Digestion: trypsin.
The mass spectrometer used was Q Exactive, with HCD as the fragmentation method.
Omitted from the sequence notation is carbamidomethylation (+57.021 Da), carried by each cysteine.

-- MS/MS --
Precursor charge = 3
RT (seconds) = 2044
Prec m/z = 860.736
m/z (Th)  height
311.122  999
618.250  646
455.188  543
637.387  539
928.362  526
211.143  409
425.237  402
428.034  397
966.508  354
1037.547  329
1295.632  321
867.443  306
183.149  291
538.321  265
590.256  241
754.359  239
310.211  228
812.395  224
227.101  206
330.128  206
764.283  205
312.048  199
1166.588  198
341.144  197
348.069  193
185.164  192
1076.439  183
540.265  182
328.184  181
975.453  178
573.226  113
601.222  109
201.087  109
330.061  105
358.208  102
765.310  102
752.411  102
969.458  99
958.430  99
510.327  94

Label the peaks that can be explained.
* 311.12 = y2 +YE
* 928.36 = y7
* 328.18 = b3 +IVD
* 425.24 = b4 +P
* 538.32 = b5 +L
* 637.39 = b6 +V
* 752.41 = b7 +D
* 867.44 = b8 +D
* 966.51 = b9 +V
* 1037.55 = b10 +A
* 1166.59 = b11 +E
* 1295.63 = b12 +E
* 185.16 = a2
* 510.33 = a5
* 183.15 = int PL-CO
* 201.09 = int AE
* 211.14 = int PL
* 227.10 = int EP
* 310.21 = int PLV
* 330.13 = int VDD
* 341.14 = int PEN
* 358.21 = int PLF
* 455.19 = int PENN
* 540.27 = int PLVDD
* 618.25 = int PENNY

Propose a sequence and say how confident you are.
IVDPLVDDVAEEPLFPENNYYE [confident]

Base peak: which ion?
What appears at m/z 311.122 is y2, namely the last 2 residues (YE), charge 1+.

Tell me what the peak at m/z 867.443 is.
It is b8 at m/z 867.443: the first 8 residues (IVDPLVDD), charge 1+.

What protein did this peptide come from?
Cell division protein FtsZ (ftsZ, B8H080), residues 420 to 441.